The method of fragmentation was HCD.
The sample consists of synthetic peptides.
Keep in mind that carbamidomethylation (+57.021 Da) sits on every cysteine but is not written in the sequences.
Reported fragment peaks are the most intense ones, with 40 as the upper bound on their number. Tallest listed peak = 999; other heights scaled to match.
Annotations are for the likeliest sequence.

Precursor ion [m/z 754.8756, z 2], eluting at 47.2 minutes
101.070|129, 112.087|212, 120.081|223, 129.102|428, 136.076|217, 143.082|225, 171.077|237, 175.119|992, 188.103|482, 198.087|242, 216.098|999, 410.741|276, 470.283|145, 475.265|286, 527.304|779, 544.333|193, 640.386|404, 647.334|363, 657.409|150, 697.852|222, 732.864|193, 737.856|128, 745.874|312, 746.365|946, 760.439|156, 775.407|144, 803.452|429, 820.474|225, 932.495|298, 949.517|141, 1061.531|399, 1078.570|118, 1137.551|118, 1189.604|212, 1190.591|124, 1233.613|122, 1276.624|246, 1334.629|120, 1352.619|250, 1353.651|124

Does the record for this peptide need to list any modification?
No modifications to list.

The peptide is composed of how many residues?
13 residues long.

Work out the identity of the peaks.
m/z 175.12: y1 +R
m/z 544.33: y5
m/z 657.41: y6 +L
m/z 820.47: y7 +Y
m/z 410.74: y7 2+
m/z 949.52: y8 +E
m/z 475.27: y8 2+
m/z 1078.57: y9 +E
m/z 647.33: y11 2+ +SQ
m/z 697.85: y12 2+ +T
m/z 216.10: b2 +NT
m/z 1334.63: b12
m/z 470.28: y4-NH3
m/z 527.30: y5-NH3
m/z 640.39: y6-NH3
m/z 803.45: y7-NH3
m/z 932.50: y8-NH3
m/z 1061.53: y9-NH3
m/z 1189.60: y10-NH3
m/z 1276.62: y11-NH3
m/z 198.09: b2-H2O
m/z 188.10: a2
m/z 745.87: parent-H2O 2+
m/z 746.37: parent-NH3 2+
m/z 101.07: immonium Q
m/z 112.09: immonium R-NH3
m/z 136.08: immonium Y

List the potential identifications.
NTSQEEYLGGVRR [0.99]

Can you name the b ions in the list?
b2 and b12.

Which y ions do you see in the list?
y1, y5, y6, y7, y8, y9, y11 and y12.